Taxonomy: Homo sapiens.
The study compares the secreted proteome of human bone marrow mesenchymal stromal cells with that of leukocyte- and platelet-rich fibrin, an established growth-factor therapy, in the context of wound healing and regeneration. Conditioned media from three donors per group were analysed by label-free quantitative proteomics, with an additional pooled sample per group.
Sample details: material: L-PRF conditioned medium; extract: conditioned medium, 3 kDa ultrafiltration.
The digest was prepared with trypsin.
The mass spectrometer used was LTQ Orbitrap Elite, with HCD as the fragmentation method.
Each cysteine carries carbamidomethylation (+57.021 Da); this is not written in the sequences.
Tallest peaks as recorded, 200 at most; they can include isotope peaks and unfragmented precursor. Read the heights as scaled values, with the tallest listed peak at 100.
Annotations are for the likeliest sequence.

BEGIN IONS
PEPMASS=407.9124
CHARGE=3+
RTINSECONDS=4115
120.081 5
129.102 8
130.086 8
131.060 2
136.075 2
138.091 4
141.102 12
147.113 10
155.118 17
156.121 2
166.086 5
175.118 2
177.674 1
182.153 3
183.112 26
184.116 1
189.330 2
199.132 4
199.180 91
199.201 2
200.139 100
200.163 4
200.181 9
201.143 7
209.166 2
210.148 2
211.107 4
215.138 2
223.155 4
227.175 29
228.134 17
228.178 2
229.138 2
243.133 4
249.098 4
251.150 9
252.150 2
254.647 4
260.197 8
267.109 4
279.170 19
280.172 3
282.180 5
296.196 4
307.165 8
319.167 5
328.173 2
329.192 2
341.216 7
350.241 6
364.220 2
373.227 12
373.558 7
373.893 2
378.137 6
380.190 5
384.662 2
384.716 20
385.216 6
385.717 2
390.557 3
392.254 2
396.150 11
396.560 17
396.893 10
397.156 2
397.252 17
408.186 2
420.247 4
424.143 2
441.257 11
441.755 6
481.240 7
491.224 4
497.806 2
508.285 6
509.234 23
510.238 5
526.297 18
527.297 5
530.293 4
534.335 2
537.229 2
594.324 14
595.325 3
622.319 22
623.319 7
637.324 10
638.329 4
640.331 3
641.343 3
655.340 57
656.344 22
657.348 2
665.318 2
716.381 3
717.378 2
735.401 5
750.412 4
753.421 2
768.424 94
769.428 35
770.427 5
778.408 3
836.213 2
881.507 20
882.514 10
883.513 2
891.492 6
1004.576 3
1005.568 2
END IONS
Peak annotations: y(1) +K 147.113, y(2) +L 260.197, y(3) +H 397.252, y(3)²⁺ 199.132, y(4) +E 526.297, y(5) +E 655.340, y(5)²⁺ 328.173, y(6) +L 768.424, y(6)²⁺ 384.716, y(7) +I 881.507, y(7)²⁺ 441.257, b(2) +NL 228.134, b(3) +I 341.216, y(1)-H2O 129.102, y(1)-NH3 130.086, y(4)-H2O 508.285, y(4)-H2O²⁺ 254.647, y(5)-H2O 637.324, y(5)-H2O²⁺ 319.167, y(6)-H2O 750.412, b(2)-NH3 211.107, a(2) 200.139, LI-CO internal 199.180, LE-CO internal 215.138, HL-CO internal 223.155, LI internal 227.175, LE internal 243.133, EH-H2O internal 249.098, HL internal 251.150, EH internal 267.109, EEH-H2O internal 378.137, EHL internal 380.190, EEH internal 396.150, LEEH internal 509.234, a(2) 13C 201.143, LI internal 13C 228.178, b(2) 13C 229.138, y(6)²⁺ 13C 385.216, y(6)²⁺ 13C2 385.717, EEH internal 13C 397.156, y(7)²⁺ 13C 441.755, LEEH internal 13C 510.238, y(4) 13C 527.297, y(5)-H2O 13C 638.329, y(5) 13C 656.344, y(5) 13C2 657.348, y(6) 13C 769.428, y(6) 13C2 770.427, y(7) 13C 882.514, y(7) 13C2 883.513
Top candidate: NLIILEEHLK
Match probability: 0.99
Modified residues: none
Theoretical neutral mass: 1220.7129 Da
Error: +2.0 ppm
Share of listed intensity explained: 70%
Bond coverage: 8 of 9
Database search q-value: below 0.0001
From protein: Complement factor H (CFH, P08603)
Position in protein: 757-766
Termini: one end was not made by the enzyme